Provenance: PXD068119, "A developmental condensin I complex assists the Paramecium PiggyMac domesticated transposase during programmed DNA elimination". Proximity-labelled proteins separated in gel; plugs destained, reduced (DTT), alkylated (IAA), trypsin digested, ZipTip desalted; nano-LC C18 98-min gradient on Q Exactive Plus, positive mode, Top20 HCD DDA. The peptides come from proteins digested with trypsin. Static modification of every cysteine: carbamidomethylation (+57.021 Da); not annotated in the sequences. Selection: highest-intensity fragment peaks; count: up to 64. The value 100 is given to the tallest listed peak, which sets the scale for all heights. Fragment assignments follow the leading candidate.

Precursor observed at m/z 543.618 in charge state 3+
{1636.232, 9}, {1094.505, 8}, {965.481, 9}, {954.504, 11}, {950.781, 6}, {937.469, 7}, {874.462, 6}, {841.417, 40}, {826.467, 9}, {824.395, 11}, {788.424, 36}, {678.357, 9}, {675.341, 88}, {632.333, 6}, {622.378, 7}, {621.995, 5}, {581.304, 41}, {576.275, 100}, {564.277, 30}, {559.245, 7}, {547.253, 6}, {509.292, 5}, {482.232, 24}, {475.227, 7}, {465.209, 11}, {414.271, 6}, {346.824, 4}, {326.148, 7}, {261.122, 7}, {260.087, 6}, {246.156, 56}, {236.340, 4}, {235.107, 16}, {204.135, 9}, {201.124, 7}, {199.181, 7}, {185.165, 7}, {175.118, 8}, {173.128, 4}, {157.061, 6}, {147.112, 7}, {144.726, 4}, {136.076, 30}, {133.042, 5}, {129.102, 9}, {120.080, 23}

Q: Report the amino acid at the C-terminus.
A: R, that is, arginine.

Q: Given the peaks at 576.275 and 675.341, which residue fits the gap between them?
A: The gap is 99.066, which matches valine (V), residue mass 99.068.

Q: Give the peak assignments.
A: 175.118 y1 +R, 246.156 y2 +A, 475.227 y4 +ND, 576.275 y5 +T, 675.341 y6 +V, 788.424 y7 +I, 482.232 b5, 581.304 b6 +V, 678.357 b7 +P, 841.417 b8 +Y, 954.504 b9 +I, 559.245 y5-NH3, 465.209 b5-NH3, 564.277 b6-NH3, 824.395 b8-NH3, 937.469 b9-NH3, 129.102 a2, 173.128 int VT-CO, 201.124 int VT, 261.122 int PY, 326.148 int PNN, 136.076 imm. Y

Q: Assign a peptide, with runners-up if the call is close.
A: VGPNNVPYIVTNDAR
ID confidence: 0.99
Other contenders: nothing close

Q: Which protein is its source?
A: 40S ribosomal protein S4 (GSPATT00027576001, A0BDD1), residues 160 to 174; it is shared, with other genes numbering 2.

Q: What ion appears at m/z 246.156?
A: The annotation at m/z 246.156 is y2, which stands for the last 2 residues (AR), charge 1+.

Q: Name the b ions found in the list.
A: b5, b6, b7, b8 and b9.

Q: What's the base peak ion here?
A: The ion y5 gives the peak at m/z 576.275; it corresponds to the last 5 residues (TNDAR), charge 1+.